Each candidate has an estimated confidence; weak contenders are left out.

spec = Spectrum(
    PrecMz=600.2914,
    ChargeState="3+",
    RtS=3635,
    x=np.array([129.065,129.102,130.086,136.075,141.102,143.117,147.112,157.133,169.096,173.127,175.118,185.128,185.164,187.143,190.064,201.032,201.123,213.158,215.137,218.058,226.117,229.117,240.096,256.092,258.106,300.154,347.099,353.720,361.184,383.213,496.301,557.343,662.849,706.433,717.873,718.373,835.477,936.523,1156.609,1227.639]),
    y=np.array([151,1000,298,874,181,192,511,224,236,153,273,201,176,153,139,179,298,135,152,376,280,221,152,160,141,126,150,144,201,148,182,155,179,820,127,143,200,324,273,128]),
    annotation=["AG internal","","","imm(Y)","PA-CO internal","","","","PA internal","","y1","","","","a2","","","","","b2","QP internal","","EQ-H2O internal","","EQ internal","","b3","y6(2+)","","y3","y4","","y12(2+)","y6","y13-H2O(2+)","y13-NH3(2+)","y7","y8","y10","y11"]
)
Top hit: GC[+57.0215]EQPAGYTEPILHAR
Match confidence: 99%
Other possibilities: none close
Modified residues: carbamidomethylation on C2 | Calculated mass: 1797.8468 Da | Matched intensity: 55% | Backbone bonds with an ion: 11 of 15 | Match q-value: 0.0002 | Order not shown by the fragments: G1-C2, G7-Y8, P11-I12, H14-A15

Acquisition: Protease used: trypsin. MS2 spectra: HCD, acquired on Q Exactive Plus.